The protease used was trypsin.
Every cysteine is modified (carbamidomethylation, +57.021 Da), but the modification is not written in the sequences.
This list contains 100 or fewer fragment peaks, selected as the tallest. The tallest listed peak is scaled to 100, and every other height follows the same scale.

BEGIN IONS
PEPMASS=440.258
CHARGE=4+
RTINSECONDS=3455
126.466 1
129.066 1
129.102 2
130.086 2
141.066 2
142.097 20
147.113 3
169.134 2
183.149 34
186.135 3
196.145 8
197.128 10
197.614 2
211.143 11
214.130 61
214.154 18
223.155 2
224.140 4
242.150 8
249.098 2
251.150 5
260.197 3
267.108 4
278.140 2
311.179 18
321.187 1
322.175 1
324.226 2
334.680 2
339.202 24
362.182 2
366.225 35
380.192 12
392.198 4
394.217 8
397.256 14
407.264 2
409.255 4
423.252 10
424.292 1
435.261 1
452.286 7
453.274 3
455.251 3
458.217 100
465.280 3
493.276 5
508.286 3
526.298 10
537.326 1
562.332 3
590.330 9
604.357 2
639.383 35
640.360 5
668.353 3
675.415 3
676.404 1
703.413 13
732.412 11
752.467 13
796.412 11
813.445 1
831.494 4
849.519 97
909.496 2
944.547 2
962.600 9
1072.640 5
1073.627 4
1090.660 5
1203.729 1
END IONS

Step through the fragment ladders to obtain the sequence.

Neutral precursor mass: 1757.003 Da, from m/z 440.258 at charge 4+.

Reading the y ions from the C-terminus, with water plus a proton (19.018) as the start:
y1 147.113: +128.095 = K
y2 260.197: +113.084 = L/I
y3 397.256: +137.059 = H
y4 526.298: +129.042 = E
y5 639.383: +113.085 = L/I
y6 752.467: +113.084 = L/I
y7 849.519: +97.052 = P
y8 962.600: +113.081 = L/I
y9 1090.660: +128.060 = Q
The whole peptide (MH+) lies 667.35 above the last y ion, matching residues not identified by this step

With a proton (1.007) as the starting point, the b ladder from the N-terminus reads:
b2 214.130: +213.123 = a gap (could be G + R, or N + V, in either order)
b3 311.179: +97.049 = P
b4 458.217: +147.038 = M(+15.99)
b6 668.353: +210.136 = a gap (could be L/I + P, in either order)
b7 796.412: +128.059 = Q
b8 909.496: +113.084 = L/I

These steps get as far as (213.123 Da)PM(+15.99)(210.136 Da)QLPLLEHLK, leaving the gaps open. Each L may be isoleucine.

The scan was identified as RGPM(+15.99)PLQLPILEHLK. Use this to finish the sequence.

213.123 = RG (calculated 213.123)
210.136 = PL (calculated 210.137)
Total: 1757.002 Da calculated, 1757.003 Da from the precursor.

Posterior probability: 99%
What each peak is:
  147.11 y1
  260.20 y2
  397.26 y3
  526.30 y4
  639.38 y5
  752.47 y6
  849.52 y7
  962.60 y8
  1090.66 y9
  214.13 b2
  311.18 b3
  458.22 b4
  278.14 b5²⁺
  668.35 b6
  334.68 b6²⁺
  796.41 b7
  909.50 b8
  455.25 b8²⁺
  129.10 y1-H2O
  130.09 y1-NH3
  508.29 y4-H2O
  1072.64 y9-H2O
  1073.63 y9-NH3
  537.33 y9-NH3²⁺
  394.22 b4-CH4SO
  604.36 b6-CH4SO
  732.41 b7-CH4SO
  186.14 a2
  640.36 a6
  183.15 internal PL-CO
  211.14 internal PL
  214.15 internal LQ-CO
  223.16 internal HL-CO
  242.15 internal LQ
  249.10 internal EH-H2O
  251.15 internal HL
  267.11 internal EH
  324.23 internal LPI
  339.20 internal PLQ
  362.18 internal LEH-H2O
  380.19 internal LEH
  452.29 internal PLQL
  493.28 internal ILEH
  590.33 internal PILEH
  703.41 internal PILEHL